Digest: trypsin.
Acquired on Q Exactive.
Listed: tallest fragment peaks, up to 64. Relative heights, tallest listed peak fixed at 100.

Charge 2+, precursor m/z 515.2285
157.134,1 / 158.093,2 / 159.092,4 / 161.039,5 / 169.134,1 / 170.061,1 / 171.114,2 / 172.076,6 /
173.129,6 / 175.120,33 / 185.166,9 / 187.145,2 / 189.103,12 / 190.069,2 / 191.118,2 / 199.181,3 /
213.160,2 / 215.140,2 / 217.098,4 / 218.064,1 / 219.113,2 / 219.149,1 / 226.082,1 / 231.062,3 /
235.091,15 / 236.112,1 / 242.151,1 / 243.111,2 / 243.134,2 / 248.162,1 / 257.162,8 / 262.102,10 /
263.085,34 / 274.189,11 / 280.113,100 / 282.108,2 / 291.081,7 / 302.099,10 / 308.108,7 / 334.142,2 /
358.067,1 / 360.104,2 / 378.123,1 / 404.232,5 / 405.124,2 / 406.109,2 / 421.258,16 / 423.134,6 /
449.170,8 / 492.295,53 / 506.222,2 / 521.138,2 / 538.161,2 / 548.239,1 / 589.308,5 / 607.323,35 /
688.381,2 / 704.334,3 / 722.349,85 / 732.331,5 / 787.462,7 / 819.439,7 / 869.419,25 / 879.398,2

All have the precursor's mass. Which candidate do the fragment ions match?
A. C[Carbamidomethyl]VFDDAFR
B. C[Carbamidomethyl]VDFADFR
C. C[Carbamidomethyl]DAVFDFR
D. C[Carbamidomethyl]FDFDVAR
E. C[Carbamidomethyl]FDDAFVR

Candidate E. Matches among the b and y ions: 2 for A, 2 for B, 2 for C, 6 for D and 10 for E.

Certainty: near certain
Interpreted peaks: y1-NH3 = 158.093 | y1 = 175.120 | AF-CO internal = 191.118 | AF internal = 219.113 | DD internal = 231.062 | y2-NH3 = 257.162 | y2 = 274.189 | a2 = 280.113 | DDA internal = 302.099 | b2 = 308.108 | DAF internal = 334.142 | y3-NH3 = 404.232 | b3-H2O = 405.124 | y3 = 421.258 | b3 = 423.134 | FDDA internal = 449.170 | y4 = 492.295 | precursor-H2O^2+ = 506.222 | b4 = 538.161 | y5-H2O = 589.308 | y5 = 607.323 | y6-H2O = 704.334 | y6 = 722.349 | y7 = 869.419